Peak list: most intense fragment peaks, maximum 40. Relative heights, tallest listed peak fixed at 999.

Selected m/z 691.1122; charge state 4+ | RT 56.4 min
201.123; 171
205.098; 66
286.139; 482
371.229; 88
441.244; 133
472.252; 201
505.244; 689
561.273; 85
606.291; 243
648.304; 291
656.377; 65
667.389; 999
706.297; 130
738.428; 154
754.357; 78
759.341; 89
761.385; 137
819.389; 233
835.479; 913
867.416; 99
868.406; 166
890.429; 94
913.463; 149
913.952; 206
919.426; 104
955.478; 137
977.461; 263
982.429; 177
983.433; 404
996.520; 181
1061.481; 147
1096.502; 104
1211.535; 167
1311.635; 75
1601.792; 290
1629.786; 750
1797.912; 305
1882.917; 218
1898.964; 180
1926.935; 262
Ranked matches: {"RVTDFPTEDDRPSLPVTPAPIQGPR": "probable, 90%"}
Molecular formula: C121H193N35O39; Calculated mass: 2760.4195 Da; Precursor error: +0.1 ppm; Explained intensity: 43%; Backbone bonds with an ion: 7 of 24; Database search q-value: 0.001; Protein match: glycogenin glucosyltransferase (SMACR_06637, A0A8S8ZK61); Organism: Sordaria macrospora; Peptide ends: one end was not made by the enzyme; Order not shown by the fragments: R1-D4, F5-D9, D10-L14, P15-V16, P20-R25
Marked peaks:
201.123; 171 [?]
205.098; 66 [?]
286.139; 482 [?]
371.229; 88 [?]
441.244; 133 [?]
472.252; 201 [b4]
505.244; 689 [?]
561.273; 85 [?]
606.291; 243 [?]
648.304; 291 [?]
656.377; 65 [?]
667.389; 999 [y6]
706.297; 130 [?]
738.428; 154 [y7]
754.357; 78 [?]
759.341; 89 [?]
761.385; 137 [?]
819.389; 233 [?]
835.479; 913 [y8]
867.416; 99 [?]
868.406; 166 [?]
890.429; 94 [?]
913.463; 149 [b16++]
913.952; 206 [?]
919.426; 104 [?]
955.478; 137 [b17-NH3++]
977.461; 263 [?]
982.429; 177 [?]
983.433; 404 [?]
996.520; 181 [?]
1061.481; 147 [b9]
1096.502; 104 [?]
1211.535; 167 [?]
1311.635; 75 [?]
1601.792; 290 [a14]
1629.786; 750 [b14]
1797.912; 305 [?]
1882.917; 218 [?]
1898.964; 180 [a17]
1926.935; 262 [b17]

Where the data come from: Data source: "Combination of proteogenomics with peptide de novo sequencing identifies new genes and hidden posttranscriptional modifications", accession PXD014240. The biological material was derived from Sordaria macrospora. Recorded for this sample: strain: R19027 (wild type); genotype: wild type; genome: PRJNA391581; material: mycelium; time: 7 days; medium: BMM liquid medium; method: trypsin digestion, pH 8. The peptides result from digestion with trypsin.